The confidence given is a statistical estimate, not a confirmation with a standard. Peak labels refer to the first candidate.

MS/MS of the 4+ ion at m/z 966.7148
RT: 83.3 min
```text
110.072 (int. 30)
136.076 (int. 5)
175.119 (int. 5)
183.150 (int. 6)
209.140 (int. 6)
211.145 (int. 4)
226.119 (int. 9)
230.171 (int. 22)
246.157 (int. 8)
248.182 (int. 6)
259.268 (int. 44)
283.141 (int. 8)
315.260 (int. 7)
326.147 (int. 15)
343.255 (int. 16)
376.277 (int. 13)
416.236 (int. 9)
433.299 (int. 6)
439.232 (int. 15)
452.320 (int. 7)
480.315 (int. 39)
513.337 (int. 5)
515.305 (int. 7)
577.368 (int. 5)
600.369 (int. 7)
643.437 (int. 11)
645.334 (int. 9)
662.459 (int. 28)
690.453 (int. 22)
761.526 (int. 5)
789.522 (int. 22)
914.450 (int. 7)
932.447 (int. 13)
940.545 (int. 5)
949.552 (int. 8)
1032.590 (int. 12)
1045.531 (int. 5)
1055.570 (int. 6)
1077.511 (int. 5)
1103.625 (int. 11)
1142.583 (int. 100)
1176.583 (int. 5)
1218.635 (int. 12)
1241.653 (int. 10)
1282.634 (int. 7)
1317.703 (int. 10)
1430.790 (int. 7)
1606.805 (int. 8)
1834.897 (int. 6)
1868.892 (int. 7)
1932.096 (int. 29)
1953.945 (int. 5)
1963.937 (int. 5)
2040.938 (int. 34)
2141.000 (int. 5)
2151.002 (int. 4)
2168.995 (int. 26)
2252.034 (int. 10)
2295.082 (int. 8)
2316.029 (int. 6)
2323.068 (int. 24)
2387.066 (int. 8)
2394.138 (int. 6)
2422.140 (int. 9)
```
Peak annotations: 175.119 (y1 +R); 246.157 (y2 +A); 645.334 (y6); 932.447 (y9 +SAE); 1045.531 (y10 +L); 1142.583 (y11 +P); 1241.653 (y12 +V); 343.255 (b1 +(tmt)-L); 480.315 (b2 +H); 577.368 (b3 +P); 690.453 (b4 +L); 789.522 (b5 +V); 949.552 (b6 +C(cam)); 1606.805 (b12); 1868.892 (b14 +FD); 2040.938 (b16 +GD); 2168.995 (b17 +Q); 2316.029 (b18 +M(ox)); 2387.066 (b19 +A); 1032.590 (b7-H2O); 1103.625 (b8-H2O); 2151.002 (b17-H2O); 2252.034 (b18-CH4SO); 2323.068 (b19-CH4SO); 2422.140 (b20-CH4SO); 315.260 (a1); 452.320 (a2); 662.459 (a4); 761.526 (a5); 2141.000 (a17); 183.150 (internal-PL-CO); 211.145 (internal-PL); 110.072 (immonium H); 136.076 (immonium Y); 230.171 (whole tag)
Suggested sequence: (tmt)-LHPLVC(cam)TAYNADFDGDQM(ox)AVHVPLSAEAQAEAR with a sodium ion in place of a proton (+21.982 Da); the site is not settled (confidence 90%)
Observed mass: 3862.830 Da

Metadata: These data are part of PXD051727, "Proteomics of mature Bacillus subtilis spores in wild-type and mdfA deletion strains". The sample material stems from Bacillus subtilis PY79. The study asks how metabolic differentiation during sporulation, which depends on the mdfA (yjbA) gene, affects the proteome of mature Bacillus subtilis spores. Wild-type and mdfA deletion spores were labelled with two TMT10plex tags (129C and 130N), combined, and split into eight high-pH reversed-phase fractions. Conditions of this sample: strain: PY79; material: mature spores; extract: high pH reversed-phase peptide fraction; fraction: 3. Cleavage enzyme: trypsin. Which instrument? Orbitrap Fusion.